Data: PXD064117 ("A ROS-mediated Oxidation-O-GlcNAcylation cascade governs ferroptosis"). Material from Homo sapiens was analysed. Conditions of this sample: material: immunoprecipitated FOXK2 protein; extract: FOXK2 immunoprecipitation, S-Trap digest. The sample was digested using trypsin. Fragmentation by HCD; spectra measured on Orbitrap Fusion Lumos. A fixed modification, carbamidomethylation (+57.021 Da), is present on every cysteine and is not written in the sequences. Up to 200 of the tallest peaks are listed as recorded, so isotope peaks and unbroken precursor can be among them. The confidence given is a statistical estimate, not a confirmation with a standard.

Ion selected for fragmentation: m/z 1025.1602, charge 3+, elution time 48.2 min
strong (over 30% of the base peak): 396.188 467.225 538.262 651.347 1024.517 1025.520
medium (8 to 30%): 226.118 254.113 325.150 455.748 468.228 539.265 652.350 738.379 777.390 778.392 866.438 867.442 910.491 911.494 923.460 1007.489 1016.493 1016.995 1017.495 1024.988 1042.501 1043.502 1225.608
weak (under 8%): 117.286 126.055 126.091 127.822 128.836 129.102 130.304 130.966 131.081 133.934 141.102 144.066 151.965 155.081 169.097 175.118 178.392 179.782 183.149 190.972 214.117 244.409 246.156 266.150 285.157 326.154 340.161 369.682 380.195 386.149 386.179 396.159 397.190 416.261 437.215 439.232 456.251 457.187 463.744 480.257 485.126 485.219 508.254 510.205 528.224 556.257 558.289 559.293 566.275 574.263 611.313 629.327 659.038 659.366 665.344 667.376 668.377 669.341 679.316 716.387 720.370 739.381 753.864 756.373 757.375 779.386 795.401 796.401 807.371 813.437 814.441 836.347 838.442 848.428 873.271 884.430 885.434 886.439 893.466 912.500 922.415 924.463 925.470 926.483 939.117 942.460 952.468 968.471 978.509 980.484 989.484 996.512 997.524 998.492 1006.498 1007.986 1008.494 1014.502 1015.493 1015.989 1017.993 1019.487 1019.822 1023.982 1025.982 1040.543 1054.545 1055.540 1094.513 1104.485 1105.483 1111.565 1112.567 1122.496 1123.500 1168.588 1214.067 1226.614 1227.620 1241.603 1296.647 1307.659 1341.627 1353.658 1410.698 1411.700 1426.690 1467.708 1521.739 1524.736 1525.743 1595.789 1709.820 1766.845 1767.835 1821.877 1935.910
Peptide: M[Oxidation]AAAAAALS[Dehydrated]GAGTPPAGGGAGGGGAGGGGSPPGGWAVAR
Reliability: 35%
Could also be: M[Oxidation]AAAAAALSGAGT[Dehydrated]PPAGGGAGGGGAGGGGSPPGGWAVAR, probability 10%
The fragments leave the site open.
What each peak is, taking the likeliest candidate: 155.081 b(2)-CH4SO, 175.118 y(1), 214.117 int AAA, 226.118 b(3)-CH4SO, 246.156 y(2), 266.150 int PPA, 285.157 int AAAA, 340.161 int PAGGG, 380.195 int PPAGG, 416.261 y(4), 437.215 int PPAGGG, 439.232 b(6)-CH4SO, 455.748 y(9)(2+), 456.251 y(9)(2+) iso1, 485.219 b(6)-H2O, 556.257 b(7)-H2O, 566.275 int PPGGWA, 574.263 b(7), 659.366 y(6), 669.341 b(8)-H2O, 716.387 y(7), 753.864 y(19)-H2O(2+), 756.373 b(9), 757.375 b(9) iso1, 813.437 y(8), 814.441 y(8) iso1, 884.430 b(11), 885.434 b(11) iso1, 886.439 b(11) iso2, 893.466 y(9)-NH3, 910.491 y(9), 911.494 y(9) iso1, 912.500 y(9) iso2, 952.468 y(37)(3+), 978.509 b(13)-CH4SO, 980.484 y(10)-NH3, 997.524 y(10), 1007.489 y(26)-H2O(2+), 1007.986 y(26)-H2O(2+) iso1, 1008.494 y(26)-H2O(2+) iso2, 1014.502 a(13), 1016.493 y(26)(2+), 1016.995 y(26)(2+) iso1, 1017.495 y(26)(2+) iso2, 1017.993 y(26)(2+) iso3, 1019.487 precursor-NH3(3+), 1019.822 precursor-NH3(3+) iso1, 1042.501 b(13), 1043.502 b(13) iso1, 1054.545 y(11), 1055.540 y(11) iso1, 1111.565 y(12), 1112.567 y(12) iso1, 1168.588 y(13), 1225.608 y(14), 1226.614 y(14) iso1, 1227.620 y(14) iso2, 1241.603 y(32)-H2O(2+), 1296.647 y(15), 1307.659 b(16), 1353.658 y(16), 1410.698 y(17), 1411.700 y(17) iso1, 1467.708 y(18), 1524.736 y(19), 1525.743 y(19) iso1, 1595.789 y(20), 1709.820 y(22), 1766.845 y(23), 1767.835 y(23) iso1